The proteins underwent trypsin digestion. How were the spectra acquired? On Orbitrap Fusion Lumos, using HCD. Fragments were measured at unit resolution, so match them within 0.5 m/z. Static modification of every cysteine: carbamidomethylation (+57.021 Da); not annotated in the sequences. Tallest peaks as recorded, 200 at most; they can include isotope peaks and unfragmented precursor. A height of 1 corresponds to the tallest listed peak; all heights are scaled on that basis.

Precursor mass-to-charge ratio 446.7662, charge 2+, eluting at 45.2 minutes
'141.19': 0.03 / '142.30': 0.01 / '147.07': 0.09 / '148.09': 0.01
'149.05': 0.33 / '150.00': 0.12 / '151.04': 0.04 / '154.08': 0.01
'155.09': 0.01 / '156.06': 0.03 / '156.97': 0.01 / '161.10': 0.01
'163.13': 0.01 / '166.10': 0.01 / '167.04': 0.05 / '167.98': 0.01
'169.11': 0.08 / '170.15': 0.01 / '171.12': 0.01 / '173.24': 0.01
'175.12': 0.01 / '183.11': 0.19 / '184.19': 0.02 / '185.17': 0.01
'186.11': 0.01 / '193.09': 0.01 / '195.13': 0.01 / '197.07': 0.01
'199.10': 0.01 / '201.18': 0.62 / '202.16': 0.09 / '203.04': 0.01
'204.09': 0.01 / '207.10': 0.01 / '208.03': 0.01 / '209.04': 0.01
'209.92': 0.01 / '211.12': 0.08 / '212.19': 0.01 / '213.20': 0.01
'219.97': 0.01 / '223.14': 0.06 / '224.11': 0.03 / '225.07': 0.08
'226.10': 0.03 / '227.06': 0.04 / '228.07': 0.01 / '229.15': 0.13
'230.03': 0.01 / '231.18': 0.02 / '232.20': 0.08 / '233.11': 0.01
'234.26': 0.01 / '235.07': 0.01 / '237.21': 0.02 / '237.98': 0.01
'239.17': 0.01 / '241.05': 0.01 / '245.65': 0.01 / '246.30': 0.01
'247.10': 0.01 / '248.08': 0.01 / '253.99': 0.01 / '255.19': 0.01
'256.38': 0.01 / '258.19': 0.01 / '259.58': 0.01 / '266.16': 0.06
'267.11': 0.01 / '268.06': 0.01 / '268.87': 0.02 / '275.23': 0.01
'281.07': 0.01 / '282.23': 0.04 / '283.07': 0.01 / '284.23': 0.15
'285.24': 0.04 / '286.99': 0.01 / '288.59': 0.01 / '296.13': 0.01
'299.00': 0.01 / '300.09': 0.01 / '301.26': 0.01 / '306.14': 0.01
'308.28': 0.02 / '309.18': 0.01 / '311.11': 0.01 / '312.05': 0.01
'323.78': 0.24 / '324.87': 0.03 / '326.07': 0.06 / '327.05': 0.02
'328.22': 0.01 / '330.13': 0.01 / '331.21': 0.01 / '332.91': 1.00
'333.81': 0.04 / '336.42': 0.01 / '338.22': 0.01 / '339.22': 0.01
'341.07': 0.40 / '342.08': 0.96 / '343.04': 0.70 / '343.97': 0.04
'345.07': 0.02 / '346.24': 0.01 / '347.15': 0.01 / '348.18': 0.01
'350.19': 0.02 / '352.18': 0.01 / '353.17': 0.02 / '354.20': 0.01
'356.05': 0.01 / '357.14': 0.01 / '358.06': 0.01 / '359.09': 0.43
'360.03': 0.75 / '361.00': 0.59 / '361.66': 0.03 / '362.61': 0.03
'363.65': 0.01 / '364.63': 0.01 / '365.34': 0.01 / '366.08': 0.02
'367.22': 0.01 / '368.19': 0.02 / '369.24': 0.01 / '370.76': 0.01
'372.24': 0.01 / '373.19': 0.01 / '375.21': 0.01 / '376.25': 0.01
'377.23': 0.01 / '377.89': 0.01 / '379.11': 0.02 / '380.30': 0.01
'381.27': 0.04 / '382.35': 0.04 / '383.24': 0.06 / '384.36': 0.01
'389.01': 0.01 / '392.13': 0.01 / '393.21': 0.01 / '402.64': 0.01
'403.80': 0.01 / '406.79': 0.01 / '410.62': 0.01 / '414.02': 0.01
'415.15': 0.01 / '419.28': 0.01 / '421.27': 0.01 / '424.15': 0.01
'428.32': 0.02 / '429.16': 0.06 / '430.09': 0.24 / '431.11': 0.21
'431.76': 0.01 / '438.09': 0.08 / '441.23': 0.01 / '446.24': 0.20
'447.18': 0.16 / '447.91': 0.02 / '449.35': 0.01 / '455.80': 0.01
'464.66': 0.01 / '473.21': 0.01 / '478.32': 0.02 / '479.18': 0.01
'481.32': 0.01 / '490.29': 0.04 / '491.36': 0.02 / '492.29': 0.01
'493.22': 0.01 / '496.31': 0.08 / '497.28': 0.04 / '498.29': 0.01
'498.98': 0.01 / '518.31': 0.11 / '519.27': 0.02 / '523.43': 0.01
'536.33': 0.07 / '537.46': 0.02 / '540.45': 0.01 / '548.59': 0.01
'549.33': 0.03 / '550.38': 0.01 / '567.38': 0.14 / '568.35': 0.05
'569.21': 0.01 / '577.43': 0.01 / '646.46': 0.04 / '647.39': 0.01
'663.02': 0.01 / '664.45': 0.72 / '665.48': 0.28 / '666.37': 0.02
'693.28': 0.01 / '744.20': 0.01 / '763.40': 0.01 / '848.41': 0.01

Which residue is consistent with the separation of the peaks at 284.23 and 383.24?
The match is valine (V): gap 99.01, residue mass 99.07.

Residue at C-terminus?
Lysine, symbol K.

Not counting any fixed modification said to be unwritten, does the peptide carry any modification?
No modification to report.

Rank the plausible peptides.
{"EVPALVHK": "very high, 99%"}

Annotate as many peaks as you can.
147.07,y1
284.23,y2
383.24,y3
496.31,y4
567.38,y5
664.45,y6
332.91,y6^2
229.15,b2
266.16,y2-H2O
478.32,y4-H2O
549.33,y5-H2O
646.46,y6-H2O
211.12,b2-H2O
201.18,a2
438.09,precursor-H2O^2
384.36,y3 M+1
479.18,y4-H2O M+1
550.38,y5-H2O M+1
568.35,y5 M+1
647.39,y6-H2O M+1
665.48,y6 M+1

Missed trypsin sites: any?
No missed sites.